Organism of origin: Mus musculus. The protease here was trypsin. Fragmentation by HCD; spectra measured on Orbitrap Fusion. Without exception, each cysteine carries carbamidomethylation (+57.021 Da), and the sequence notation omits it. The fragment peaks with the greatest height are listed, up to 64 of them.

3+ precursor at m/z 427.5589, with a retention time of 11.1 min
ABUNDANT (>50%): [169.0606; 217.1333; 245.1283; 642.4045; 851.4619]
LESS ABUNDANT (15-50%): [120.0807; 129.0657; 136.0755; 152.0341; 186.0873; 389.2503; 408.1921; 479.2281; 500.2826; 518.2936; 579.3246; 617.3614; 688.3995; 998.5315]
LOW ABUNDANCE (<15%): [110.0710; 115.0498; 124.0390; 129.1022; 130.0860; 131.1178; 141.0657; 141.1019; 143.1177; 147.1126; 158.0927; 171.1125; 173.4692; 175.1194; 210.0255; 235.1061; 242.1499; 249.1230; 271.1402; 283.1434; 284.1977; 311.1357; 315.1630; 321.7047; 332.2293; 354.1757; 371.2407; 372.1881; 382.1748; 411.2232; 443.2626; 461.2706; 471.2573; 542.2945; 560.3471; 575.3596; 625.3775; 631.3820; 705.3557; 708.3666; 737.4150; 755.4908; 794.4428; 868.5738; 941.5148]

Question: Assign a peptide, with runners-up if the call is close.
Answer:
#1 GQPFYAVEK[+114.0429]K 99%

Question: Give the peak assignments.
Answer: 217.1333 int PF-CO, 851.4619 y6+, 169.0606 b2-NH3+, 245.1283 int PF, 389.2503 y2+, 186.0873 b2+, 688.3995 y5+, 120.0807 immonium F, 617.3614 y4+, 518.2936 y3+, 500.2826 y3-H2O+, 998.5315 y7+, 136.0755 immonium Y, 408.1921 int PFY, 479.2281 int PFYA, 283.1434 b3+, 129.1022 y1-H2O+, 372.1881 int EK[+114.0429], 354.1757 int EK[+114.0429]-H2O, 171.1125 int AV, 471.2573 int VEK[+114.0429], 147.1126 y1+, 382.1748 int FYA, 235.1061 int YA, 143.1177 int AV-CO, 371.2407 y2-H2O+, 542.2945 int AVEK[+114.0429], 158.0927 a2+, 130.0860 y1-NH3+

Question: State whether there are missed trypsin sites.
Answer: No, none.

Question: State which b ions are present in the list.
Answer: b2 and b3.